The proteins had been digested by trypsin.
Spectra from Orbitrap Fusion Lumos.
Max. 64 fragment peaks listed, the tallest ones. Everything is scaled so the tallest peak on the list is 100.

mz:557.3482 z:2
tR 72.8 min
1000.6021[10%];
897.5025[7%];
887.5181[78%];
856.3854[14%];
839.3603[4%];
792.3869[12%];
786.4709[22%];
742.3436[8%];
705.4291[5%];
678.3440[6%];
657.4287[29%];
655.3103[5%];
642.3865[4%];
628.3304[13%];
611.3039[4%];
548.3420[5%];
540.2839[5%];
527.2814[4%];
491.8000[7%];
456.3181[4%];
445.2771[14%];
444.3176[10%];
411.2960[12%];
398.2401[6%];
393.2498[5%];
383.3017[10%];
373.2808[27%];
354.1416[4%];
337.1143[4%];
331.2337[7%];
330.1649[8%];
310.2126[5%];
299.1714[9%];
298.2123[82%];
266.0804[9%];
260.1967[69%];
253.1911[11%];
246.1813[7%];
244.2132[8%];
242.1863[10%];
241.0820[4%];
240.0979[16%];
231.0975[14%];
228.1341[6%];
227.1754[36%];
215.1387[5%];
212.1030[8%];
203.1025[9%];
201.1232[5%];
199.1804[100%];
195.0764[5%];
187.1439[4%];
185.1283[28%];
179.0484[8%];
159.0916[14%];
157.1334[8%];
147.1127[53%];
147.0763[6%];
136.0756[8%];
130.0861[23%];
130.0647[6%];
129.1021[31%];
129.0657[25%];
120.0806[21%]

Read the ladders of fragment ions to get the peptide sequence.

The precursor sits at m/z 557.3482 with charge 2+, so the neutral mass is 1112.682 Da.

Reading from the C-terminal end, the y series starts at water plus a proton (19.018):
y1 147.1127: +128.0949 = K
y2 260.1967: +113.0840 = L/I
y3 331.2337: +71.0370 = A
y4 445.2771: +114.0434 = N
y6 657.4287: +212.1516 = perhaps L/I + V (order unknown)
y7 786.4709: +129.0422 = E
y8 887.5181: +101.0472 = T
y9 1000.6021: +113.0840 = L/I
Step from the final y ion to the whole peptide (MH+): 113.09 = L/I

Partial sequence: LLTE[gap 212.1516]NALK. Any L could be I.

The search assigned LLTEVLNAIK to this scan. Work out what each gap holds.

VL accounts for the 212.1516 gap (calc. 212.152).
Calculated mass 1112.681 Da; observed 1112.682 Da.

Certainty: secure
Labelled peaks: y1 147.1127, y2 260.1967, y3 331.2337, y4 445.2771, y6 657.4287, y7 786.4709, y8 887.5181, y9 1000.6021, b2 227.1754, y1-H2O 129.1021, y1-NH3 130.0861, y2-H2O 242.1863, y9-H2O^2 491.8000, b3-H2O 310.2126, a2 199.1804, prec-H2O^2 548.3420, int. AI-CO 157.1334, int. AI 185.1283, int. LT-CO 187.1439, int. TE-CO 203.1025, int. LT 215.1387, int. LN 228.1341, int. TE 231.0975, int. LNA 299.1714, int. TEV 330.1649, int. VLNA 398.2401